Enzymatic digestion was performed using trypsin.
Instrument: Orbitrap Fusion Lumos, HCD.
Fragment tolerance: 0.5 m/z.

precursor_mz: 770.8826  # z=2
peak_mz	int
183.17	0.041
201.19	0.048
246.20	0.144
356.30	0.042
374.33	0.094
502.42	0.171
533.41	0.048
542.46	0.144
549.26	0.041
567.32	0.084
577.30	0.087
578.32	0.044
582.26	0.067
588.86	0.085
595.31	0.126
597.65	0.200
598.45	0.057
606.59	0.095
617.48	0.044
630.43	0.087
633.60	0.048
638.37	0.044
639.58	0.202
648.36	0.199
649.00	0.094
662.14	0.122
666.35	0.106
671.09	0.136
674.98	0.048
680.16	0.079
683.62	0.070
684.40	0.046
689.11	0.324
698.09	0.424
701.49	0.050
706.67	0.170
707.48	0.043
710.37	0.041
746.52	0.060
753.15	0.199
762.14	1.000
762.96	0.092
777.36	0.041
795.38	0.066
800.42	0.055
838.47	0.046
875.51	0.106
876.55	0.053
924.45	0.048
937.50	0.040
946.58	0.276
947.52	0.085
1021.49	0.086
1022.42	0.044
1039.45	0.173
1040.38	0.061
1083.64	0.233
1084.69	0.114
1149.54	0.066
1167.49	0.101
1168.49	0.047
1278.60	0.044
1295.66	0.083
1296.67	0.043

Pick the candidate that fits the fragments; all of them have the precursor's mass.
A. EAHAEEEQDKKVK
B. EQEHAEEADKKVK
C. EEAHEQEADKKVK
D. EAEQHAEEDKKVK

D fits best. b and y ions matched: 13 for A, 13 for B, 12 for C and 22 for D.

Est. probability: 99%
Ion assignments: y2 +VK (246.20) | y3 +K (374.33) | y4 +K (502.42) | y5 +D (617.48) | y6 +E (746.52) | y7 +E (875.51) | y8 +A (946.58) | y9 +H (1083.64) | y9^2+ (542.46) | y10^2+ +Q (606.59) | y11^2+ +E (671.09) | y12^2+ +A (706.67) | b2 +EA (201.19) | b5 +EQH (595.31) | b6 +A (666.35) | b7 +E (795.38) | b8 +E (924.45) | b9 +D (1039.45) | b10 +K (1167.49) | b11 +K (1295.66) | b12^2+ +V (698.09) | y3-H2O (356.30) | b2-H2O (183.17) | b5-H2O (577.30) | b6-H2O (648.36) | b7-H2O (777.36) | b9-H2O (1021.49) | b10-H2O (1149.54) | b11-NH3 (1278.60) | b12-H2O^2+ (689.11) | a5 (567.32) | a6 (638.37) | parent-H2O^2+ (762.14) | y7 isotope (876.55) | y8 isotope (947.52) | b9 isotope (1040.38) | y9 isotope (1084.69) | b10 isotope (1168.49) | b11 isotope (1296.67)